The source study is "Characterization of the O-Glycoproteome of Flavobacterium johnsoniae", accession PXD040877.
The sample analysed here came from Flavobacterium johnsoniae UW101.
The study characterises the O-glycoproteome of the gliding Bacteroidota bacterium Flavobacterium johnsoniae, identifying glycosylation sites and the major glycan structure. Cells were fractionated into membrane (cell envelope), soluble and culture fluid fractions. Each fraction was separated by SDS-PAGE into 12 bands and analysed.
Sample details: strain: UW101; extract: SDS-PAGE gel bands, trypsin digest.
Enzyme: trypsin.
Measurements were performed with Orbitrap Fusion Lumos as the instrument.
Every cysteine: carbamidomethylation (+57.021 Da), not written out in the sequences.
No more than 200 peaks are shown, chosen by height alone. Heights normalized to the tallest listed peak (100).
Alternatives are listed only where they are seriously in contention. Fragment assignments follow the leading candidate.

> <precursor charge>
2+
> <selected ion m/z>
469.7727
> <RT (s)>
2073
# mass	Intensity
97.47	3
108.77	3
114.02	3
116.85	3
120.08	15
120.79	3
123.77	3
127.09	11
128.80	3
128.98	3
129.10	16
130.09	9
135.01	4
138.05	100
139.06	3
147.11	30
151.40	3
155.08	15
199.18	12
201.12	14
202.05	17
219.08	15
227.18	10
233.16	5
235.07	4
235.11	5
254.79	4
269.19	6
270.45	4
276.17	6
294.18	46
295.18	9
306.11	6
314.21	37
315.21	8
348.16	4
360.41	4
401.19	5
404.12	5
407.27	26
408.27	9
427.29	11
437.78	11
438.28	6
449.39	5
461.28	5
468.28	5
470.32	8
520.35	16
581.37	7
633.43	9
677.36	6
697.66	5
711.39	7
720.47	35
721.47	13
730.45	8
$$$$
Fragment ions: 147.11 y1 | 294.18 y2 | 407.27 y3 | 520.35 y4 | 633.43 y5 | 720.47 y6 | 219.08 b2 | 306.11 b3 | 129.10 y1-H2O | 130.09 y1-NH3 | 276.17 y2-H2O | 155.08 b2-CH4SO | 401.19 b4-H2O | 468.28 b5-CH4SO | 581.37 b6-CH4SO | 437.78 prec-CH4SO 2+ | 314.21 int. SLI | 348.16 int. M[Oxidation]SL | 427.29 int. SLII | 120.08 imm. F | 295.18 y2 iso1 | 315.21 int. SLI iso1 | 408.27 y3 iso1 | 438.28 prec-CH4SO 2+ iso1 | 721.47 y6 iso1
Interpretation: AM[Oxidation]SLIIFK (prob. 0.99)
Elemental formula: C44H75N9O11S | Intensity explained: 57% | Bond coverage: 6 of 7 | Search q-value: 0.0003 | Protein match: Uncharacterized protein (Fjoh_2067, A5FI73) | Taxon: Flavobacterium johnsoniae | Observed mass: 937.531 Da